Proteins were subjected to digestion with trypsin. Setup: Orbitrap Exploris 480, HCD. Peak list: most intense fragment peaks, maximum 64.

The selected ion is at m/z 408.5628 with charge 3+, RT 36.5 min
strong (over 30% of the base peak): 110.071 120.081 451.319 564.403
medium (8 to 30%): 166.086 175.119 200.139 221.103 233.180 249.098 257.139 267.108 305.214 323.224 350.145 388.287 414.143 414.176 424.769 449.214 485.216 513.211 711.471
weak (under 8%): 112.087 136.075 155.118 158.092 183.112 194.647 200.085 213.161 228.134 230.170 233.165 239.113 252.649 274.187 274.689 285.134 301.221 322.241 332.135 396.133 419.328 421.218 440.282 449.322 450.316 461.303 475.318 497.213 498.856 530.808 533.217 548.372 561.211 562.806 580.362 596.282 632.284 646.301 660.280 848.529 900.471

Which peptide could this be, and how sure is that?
{"VM(ox)EHFIK(tmtpro)": "very strong, 98%"}

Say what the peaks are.
y1+ at 451.319, immonium F at 120.081, immonium H at 110.071, y2+ at 564.403, whole tag at 305.214, y3+ at 711.471, int(EH) at 267.108, b4+ at 513.211, int(EH-H2O) at 249.098, y4++ at 424.769, int(M(ox)EH) at 414.143, a4+ at 485.216, int(EHF) at 414.176, b4-CH4SO+ at 449.214, int(HF-CO) at 257.139, int(HF) at 285.134, b2-CH4SO+ at 183.112, a5+ at 632.284, int(EH-CO) at 239.113, int(M(ox)EHF) at 561.211, int(M(ox)EH-H2O) at 396.133, b5-CH4SO+ at 596.282, y6++ at 562.806, y6-CH4SO++ at 530.808, y4+ at 848.529, b5+ at 660.280

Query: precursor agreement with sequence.
Theoretical m/z 408.5641; mass error -3.2 ppm.

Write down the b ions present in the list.
b4 and b5.